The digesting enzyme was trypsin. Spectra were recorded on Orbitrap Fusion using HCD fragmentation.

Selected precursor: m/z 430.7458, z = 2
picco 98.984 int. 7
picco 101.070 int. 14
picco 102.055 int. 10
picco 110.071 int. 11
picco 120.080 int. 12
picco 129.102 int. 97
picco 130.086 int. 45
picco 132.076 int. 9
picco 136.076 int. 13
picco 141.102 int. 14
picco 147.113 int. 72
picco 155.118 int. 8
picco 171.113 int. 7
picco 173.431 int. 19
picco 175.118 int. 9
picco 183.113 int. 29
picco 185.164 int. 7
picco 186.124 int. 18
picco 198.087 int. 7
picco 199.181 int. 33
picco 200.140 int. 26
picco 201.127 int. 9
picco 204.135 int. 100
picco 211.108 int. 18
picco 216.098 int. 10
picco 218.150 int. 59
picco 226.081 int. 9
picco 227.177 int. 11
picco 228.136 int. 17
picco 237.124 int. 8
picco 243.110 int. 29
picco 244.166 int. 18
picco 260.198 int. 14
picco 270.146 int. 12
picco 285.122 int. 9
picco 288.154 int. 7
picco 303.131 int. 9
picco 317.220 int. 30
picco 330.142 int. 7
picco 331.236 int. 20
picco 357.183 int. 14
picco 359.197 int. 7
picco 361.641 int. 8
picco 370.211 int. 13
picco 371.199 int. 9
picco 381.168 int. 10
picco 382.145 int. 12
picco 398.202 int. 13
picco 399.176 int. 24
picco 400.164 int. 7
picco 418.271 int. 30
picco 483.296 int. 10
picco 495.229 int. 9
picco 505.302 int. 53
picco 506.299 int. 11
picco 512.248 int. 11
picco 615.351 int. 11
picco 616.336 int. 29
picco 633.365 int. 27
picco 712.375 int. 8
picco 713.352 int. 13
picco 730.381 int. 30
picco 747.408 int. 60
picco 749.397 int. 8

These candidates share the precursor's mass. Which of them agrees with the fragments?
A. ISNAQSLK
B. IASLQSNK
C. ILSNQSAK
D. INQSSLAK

D, sequence INQSSLAK. Matched fragment ions of the b and y series: 4 for A, 2 for B, 4 for C and 8 for D.

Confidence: very high
Ion assignments: 129.10 (y1-H2O) | 147.11 (y1) | 747.41 (y7) | 218.15 (y2) | 505.30 (y5) | 130.09 (y1-NH3) | 418.27 (y4) | 730.38 (y7-NH3) | 616.34 (y6-NH3) | 243.11 (internal NQ) | 633.37 (y6) | 200.14 (a2) | 331.24 (y3) | 211.11 (b2-NH3) | 228.14 (b2) | 101.07 (imm Q) | 512.25 (b5-H2O) | 615.35 (y6-H2O) | 216.10 (internal QS) | 201.13 (y2-NH3) | 285.12 (internal QSS-H2O) | 303.13 (internal QSS) | 198.09 (internal QS-H2O) | 330.14 (internal NQS) | 359.20 (internal SSLA)